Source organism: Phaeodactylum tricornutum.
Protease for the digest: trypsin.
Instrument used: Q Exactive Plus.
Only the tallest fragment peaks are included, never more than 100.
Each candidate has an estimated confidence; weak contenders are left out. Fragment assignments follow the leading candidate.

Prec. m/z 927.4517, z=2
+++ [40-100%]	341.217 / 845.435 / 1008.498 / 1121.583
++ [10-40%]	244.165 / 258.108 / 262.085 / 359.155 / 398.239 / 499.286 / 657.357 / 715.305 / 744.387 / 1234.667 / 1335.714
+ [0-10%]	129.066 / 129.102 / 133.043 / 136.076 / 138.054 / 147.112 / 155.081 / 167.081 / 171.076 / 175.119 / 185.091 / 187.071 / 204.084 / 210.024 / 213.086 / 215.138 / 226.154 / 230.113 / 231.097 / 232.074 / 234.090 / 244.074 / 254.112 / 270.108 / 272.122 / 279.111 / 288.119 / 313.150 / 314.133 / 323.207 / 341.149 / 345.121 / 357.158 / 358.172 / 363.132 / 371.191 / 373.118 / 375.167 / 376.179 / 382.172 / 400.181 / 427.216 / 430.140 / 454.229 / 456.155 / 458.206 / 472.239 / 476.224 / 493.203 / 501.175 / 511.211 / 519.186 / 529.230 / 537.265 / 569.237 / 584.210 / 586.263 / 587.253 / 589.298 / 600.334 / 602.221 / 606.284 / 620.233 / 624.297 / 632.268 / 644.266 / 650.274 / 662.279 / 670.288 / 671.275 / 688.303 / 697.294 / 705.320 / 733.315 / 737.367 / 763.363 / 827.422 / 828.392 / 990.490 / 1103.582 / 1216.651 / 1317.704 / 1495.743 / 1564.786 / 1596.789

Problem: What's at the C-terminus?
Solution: Residue: lysine (K).

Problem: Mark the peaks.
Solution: [(147.112, "y1"), (244.165, "y2"), (341.217, "y3"), (398.239, "y4"), (499.286, "y5"), (600.334, "y6"), (657.357, "y7"), (744.387, "y8"), (845.435, "y9"), (1008.498, "y10"), (1121.583, "y11"), (1234.667, "y12"), (1335.714, "y13"), (1495.743, "y14"), (1596.789, "y15"), (129.066, "b2"), (258.108, "b3"), (359.155, "b4"), (519.186, "b5"), (620.233, "b6"), (733.315, "b7"), (129.102, "y1-H2O"), (226.154, "y2-H2O"), (323.207, "y3-H2O"), (827.422, "y9-H2O"), (990.490, "y10-H2O"), (1216.651, "y12-H2O"), (1317.704, "y13-H2O"), (341.149, "b4-H2O"), (501.175, "b5-H2O"), (602.221, "b6-H2O"), (715.305, "b7-H2O"), (828.392, "b8-H2O"), (230.113, "a3"), (705.320, "a7"), (155.081, "internal-GP"), (187.071, "internal-GE"), (213.086, "internal-ET-H2O"), (215.138, "internal-TL"), (231.097, "internal-ET"), (234.090, "internal-TC(cam)-CO"), (244.074, "internal-TC(cam)-H2O"), (262.085, "internal-TC(cam)"), (270.108, "internal-GET-H2O"), (288.119, "internal-GET"), (345.121, "internal-TC(cam)T-H2O"), (357.158, "internal-C(cam)TL-H2O"), (363.132, "internal-TC(cam)T"), (375.167, "internal-C(cam)TL"), (133.043, "immonium C(cam)"), (136.076, "immonium Y")]

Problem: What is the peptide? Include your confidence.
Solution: AGETC(cam)TLIYTSGTTGPPK
Est. probability: 99%

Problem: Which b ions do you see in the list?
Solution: b2, b3, b4, b5, b6 and b7.

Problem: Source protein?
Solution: Long-chain acyl-CoA synthetase 4 (U5TS58), residues 214 to 231.